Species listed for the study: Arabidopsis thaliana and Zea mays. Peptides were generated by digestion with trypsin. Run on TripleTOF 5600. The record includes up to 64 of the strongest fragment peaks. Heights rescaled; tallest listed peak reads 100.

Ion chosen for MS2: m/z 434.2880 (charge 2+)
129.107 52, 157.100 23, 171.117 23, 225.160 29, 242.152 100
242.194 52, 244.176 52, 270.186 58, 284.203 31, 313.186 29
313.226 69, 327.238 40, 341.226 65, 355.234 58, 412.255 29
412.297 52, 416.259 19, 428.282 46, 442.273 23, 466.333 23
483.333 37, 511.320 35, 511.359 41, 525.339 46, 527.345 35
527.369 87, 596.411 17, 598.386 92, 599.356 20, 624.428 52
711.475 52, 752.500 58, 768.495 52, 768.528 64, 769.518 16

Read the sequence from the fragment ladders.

For precursor m/z 434.2880 and charge 2+: neutral mass 866.561 Da.

Reading from the C-terminal end, the y series starts at water plus a proton (19.018):
y 428.282: +409.264 = an unassigned stretch
y 527.345: +99.063 = V
y 598.386: +71.041 = A
y 711.475: +113.089 = L/I
y 768.495: +57.020 = G
From the final y ion to the whole peptide (MH+): 99.07 = V

b ions, from the N-terminus, starting at a proton (1.007):
b 157.100: +156.093 = a mass that would fit R, or G + V
b 270.186: +113.086 = L/I
b 341.226: +71.040 = A
b 511.320: +170.094 = a mass that would fit A + V, or G + L/I
b 752.500: +241.180 = a mass that would fit K + L/I
Gap between the last b ion and the whole peptide (MH+, less water): 97.06 = P

Across the two ladders, b 511.320 to the complement of y 428.282: 71.03 = A

Partial sequence: VGLAVA[241.180]P. I and L are not distinguished.

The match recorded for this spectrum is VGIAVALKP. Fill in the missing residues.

The gap of 241.180 is LK, calculated 241.179.
The peptide's calculated mass is 866.559 Da.

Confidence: very strong
Fragment matches: b2 (157.100), internal-GIA (242.152), a3 (242.194), b3 (270.186), a4 (313.226), b4 (341.226), internal-IAVA (355.234), internal-VALK (412.297), y4 (428.282), a6 (483.333), b6 (511.320), y5 (527.345), a7 (596.411), y6 (598.386), b7 (624.428), y7 (711.475), b8 (752.500), y8 (768.495)